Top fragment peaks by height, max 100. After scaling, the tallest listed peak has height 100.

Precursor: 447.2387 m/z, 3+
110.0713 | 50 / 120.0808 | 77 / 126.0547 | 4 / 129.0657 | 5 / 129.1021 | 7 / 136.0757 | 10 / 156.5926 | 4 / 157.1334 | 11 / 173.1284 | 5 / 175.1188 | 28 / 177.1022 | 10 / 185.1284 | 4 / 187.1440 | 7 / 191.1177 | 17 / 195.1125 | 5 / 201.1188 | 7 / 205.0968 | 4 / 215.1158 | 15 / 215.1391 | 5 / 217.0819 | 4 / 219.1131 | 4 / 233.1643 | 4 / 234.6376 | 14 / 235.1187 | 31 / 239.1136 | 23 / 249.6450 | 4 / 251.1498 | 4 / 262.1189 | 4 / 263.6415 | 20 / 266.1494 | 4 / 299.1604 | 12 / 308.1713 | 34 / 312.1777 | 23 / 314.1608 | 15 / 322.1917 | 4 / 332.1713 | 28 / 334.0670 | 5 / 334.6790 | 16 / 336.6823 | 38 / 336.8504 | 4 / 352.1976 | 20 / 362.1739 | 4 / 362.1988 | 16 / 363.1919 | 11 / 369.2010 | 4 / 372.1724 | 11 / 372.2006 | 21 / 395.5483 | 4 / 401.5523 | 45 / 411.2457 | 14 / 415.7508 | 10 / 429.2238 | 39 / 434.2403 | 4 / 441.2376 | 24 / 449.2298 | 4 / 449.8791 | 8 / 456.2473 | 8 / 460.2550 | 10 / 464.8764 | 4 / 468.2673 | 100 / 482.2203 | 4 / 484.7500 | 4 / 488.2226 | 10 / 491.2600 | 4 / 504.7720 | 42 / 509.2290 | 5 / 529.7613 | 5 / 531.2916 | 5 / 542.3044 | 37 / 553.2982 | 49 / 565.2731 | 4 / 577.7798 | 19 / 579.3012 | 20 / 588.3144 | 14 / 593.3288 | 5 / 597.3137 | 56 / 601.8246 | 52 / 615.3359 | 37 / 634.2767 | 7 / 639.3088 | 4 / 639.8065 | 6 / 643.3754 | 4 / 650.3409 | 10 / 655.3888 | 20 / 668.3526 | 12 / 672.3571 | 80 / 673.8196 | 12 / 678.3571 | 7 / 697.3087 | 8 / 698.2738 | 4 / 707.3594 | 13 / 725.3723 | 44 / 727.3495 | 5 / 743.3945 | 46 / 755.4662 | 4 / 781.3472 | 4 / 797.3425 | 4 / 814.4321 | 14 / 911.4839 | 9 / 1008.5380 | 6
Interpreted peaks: 175.1188 (y1), 312.1777 (y2), 156.5926 (y2^2+), 411.2457 (y3), 468.2673 (y4), 234.6376 (y4^2+), 615.3359 (y5), 308.1713 (y5^2+), 672.3571 (y6), 336.6823 (y6^2+), 743.3945 (y7), 372.2006 (y7^2+), 814.4321 (y8), 911.4839 (y9), 456.2473 (y9^2+), 1008.5380 (y10), 504.7720 (y10^2+), 336.8504 (y10^3+), 553.2982 (y11^2+), 369.2010 (y11^3+), 601.8246 (y12^2+), 401.5523 (y12^3+), 235.1187 (b2), 332.1713 (b3), 429.2238 (b4), 215.1158 (b4^2+), 263.6415 (b5^2+), 597.3137 (b6), 299.1604 (b6^2+), 668.3526 (b7), 334.6790 (b7^2+), 725.3723 (b8), 363.1919 (b8^2+), 314.1608 (b3-H2O), 579.3012 (b6-H2O), 650.3409 (b7-H2O), 707.3594 (b8-H2O), 441.2376 (prec-H2O^3+), 129.0657 (internal-AG), 177.1022 (internal-GF-CO), 195.1125 (internal-PP), 205.0968 (internal-GF), 262.1189 (internal-GFG), 266.1494 (internal-PPA), 434.2403 (internal-PPPAA), 460.2550 (internal-PPPPA), 491.2600 (internal-PPPAAG), 531.2916 (internal-PPPPAA), 110.0713 (H immonium), 120.0808 (F immonium)
Hits:
1. HPPPPAAGFGVHR, 99%
Chemical formula: C62H90N20O14; Calculated monoisotopic mass: 1338.6945 Da; Backbone bonds with an ion: 12 of 12; Observed mass: 1338.694 Da

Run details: Experimental condition: run type: standard. Ions fragmented via HCD. The peptides are synthetic standards.